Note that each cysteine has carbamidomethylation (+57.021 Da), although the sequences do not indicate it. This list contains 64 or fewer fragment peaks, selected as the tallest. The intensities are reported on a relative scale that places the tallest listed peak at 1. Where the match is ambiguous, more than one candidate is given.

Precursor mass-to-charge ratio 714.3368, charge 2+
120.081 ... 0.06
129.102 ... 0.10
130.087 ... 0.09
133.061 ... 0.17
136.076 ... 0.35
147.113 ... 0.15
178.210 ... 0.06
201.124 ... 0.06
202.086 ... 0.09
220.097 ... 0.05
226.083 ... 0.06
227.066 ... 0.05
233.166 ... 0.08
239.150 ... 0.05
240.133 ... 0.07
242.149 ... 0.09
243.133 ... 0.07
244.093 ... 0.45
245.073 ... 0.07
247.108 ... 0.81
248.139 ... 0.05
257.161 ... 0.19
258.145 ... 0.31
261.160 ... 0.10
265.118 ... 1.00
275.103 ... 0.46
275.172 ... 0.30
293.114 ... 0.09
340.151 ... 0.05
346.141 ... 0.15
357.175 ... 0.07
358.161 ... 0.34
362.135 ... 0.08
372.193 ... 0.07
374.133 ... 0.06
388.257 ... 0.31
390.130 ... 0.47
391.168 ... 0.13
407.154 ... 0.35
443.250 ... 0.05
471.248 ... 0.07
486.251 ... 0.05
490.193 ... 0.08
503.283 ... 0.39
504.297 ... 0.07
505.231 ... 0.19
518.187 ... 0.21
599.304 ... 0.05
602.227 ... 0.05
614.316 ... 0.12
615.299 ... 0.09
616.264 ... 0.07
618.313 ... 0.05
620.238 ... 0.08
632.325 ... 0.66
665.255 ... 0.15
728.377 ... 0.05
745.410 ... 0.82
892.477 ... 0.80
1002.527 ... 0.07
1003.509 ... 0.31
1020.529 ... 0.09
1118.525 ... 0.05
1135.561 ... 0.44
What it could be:
  EYDQFLEDLQK [0.99]
Modified residues: none
Chemical formula: C64H94N14O23
Bond coverage: 9 of 10
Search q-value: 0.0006
Neutral mass: 1426.659 Da
Peptide ends: one end was not made by the enzyme
Peaks accounted for:
immonium F 120.081
y1-H2O 129.102
y1-NH3 130.087
immonium Y 136.076
y1 147.113
internal-FL-CO 233.166
internal-LQ 242.149
internal-LE 243.133
internal-DQ 244.093
y2-H2O 257.161
y2-NH3 258.145
internal-FL 261.160
a2 265.118
b2-H2O 275.103
y2 275.172
b2 293.114
internal-LED-H2O 340.151
internal-DLQ 357.175
internal-LED 358.161
y3 388.257
b3-H2O 390.130
internal-YDQ 407.154
internal-LEDL 471.248
y4-NH3 486.251
y4 503.283
internal-FLED 505.231
b4-H2O 518.187
y5-H2O 614.316
y5-NH3 615.299
y5 632.325
b5-H2O 665.255
y6-NH3 728.377
y6 745.410
y7 892.477
y8-H2O 1002.527
y8-NH3 1003.509
y8 1020.529
y9 1135.561

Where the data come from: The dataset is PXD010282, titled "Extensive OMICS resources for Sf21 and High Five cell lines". Species in the dataset: Spodoptera frugiperda and Trichoplusia ni. Proteins were digested with trypsin. Where isotope peaks gave a fragment's charge, it was converted to its singly charged m/z.